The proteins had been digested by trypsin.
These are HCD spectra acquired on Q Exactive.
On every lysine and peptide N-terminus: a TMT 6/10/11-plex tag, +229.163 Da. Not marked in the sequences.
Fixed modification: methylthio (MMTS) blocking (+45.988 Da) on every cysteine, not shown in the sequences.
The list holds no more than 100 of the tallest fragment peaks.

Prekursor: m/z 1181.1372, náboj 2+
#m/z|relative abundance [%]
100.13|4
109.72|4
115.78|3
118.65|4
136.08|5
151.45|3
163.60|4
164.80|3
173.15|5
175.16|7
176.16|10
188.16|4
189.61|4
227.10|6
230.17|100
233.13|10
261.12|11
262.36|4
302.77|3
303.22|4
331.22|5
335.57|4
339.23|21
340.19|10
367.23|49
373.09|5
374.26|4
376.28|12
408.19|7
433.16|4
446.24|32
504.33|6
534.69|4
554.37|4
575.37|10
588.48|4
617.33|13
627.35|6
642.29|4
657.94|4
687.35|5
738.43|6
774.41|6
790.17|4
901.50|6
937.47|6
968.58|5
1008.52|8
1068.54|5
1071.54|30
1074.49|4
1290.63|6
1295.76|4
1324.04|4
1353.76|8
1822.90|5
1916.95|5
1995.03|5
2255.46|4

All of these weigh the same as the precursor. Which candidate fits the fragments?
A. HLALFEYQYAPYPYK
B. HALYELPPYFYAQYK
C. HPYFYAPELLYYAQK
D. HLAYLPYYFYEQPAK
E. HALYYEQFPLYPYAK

Select C (HPYFYAPELLYYAQK).

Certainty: 0.99
What each peak is: 230.17 [cleaved tag], 367.23 [b1+], 339.23 [a1+], 376.28 [y1+], 575.37 [y3+], 340.19 [internal-PEL], 1353.76 [y9+], 1008.52 [b6+], 408.19 [internal-PYF], 738.43 [y4+], 774.41 [b4+], 901.50 [y5+], 937.47 [b5+], 627.35 [b3+], 504.33 [y2+], 1995.03 [y14+], 136.08 [immonium Y], 642.29 [internal-PYFYA]